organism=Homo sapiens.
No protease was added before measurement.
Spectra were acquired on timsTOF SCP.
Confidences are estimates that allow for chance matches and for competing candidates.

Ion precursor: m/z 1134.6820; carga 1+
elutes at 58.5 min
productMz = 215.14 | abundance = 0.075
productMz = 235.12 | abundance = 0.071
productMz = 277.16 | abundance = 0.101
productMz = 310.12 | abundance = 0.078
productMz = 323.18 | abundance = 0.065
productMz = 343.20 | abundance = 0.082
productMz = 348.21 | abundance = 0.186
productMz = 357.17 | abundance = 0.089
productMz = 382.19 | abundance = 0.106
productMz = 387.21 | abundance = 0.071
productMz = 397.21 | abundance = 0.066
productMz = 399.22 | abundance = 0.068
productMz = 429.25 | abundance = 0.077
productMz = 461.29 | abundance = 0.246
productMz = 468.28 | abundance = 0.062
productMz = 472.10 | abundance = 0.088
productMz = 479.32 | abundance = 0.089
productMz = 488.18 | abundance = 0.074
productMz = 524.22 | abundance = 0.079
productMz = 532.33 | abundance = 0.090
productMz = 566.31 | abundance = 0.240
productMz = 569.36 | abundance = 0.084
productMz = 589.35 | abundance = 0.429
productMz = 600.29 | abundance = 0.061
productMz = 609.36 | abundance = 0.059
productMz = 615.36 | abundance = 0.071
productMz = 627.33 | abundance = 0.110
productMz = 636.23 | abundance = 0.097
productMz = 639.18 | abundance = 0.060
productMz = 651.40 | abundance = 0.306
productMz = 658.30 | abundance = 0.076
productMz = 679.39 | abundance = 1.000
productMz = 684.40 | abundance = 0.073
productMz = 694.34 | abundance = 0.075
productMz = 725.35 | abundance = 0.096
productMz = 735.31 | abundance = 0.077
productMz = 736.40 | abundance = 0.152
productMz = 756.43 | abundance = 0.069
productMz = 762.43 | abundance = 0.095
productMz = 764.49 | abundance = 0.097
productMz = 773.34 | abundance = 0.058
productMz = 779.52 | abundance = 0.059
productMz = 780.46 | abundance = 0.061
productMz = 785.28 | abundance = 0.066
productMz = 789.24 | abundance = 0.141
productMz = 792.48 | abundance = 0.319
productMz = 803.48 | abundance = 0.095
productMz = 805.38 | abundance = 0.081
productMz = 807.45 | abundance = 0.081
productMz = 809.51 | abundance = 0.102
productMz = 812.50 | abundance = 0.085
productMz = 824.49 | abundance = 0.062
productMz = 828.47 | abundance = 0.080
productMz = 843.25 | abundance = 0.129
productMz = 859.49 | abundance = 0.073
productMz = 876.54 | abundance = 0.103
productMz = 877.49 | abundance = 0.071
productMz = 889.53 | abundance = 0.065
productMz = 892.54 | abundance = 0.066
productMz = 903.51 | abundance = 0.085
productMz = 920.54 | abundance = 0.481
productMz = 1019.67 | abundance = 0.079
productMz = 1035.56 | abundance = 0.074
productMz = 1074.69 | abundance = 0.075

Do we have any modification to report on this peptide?
No, nothing to report.

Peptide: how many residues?
Number of residues: 10.

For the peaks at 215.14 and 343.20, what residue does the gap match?
For a gap of 128.06, the match is glutamine (Q), with residue mass 128.06.

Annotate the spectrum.
215.14 (y2), 343.20 (y3), 569.36 (y5), 803.48 (y7), 429.25 (b4), 566.31 (b5), 679.39 (b6), 792.48 (b7), 920.54 (b8), 903.51 (b8-NH3), 651.40 (a6), 764.49 (a7), 892.54 (a8), 348.21 (int. PHL), 382.19 (int. FPH), 461.29 (int. PHLL), 589.35 (int. PHLLQ)

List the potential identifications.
{"ALFPHLLQPV": 0.99}

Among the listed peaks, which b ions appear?
b4, b5, b6, b7 and b8.

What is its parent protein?
Exportin-2 (CSE1L, P55060), residues 684 to 693.

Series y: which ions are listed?
y2, y3, y5 and y7.

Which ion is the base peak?
The ion b6 accounts for m/z 679.39: the first 6 residues (ALFPHL), charge 1+.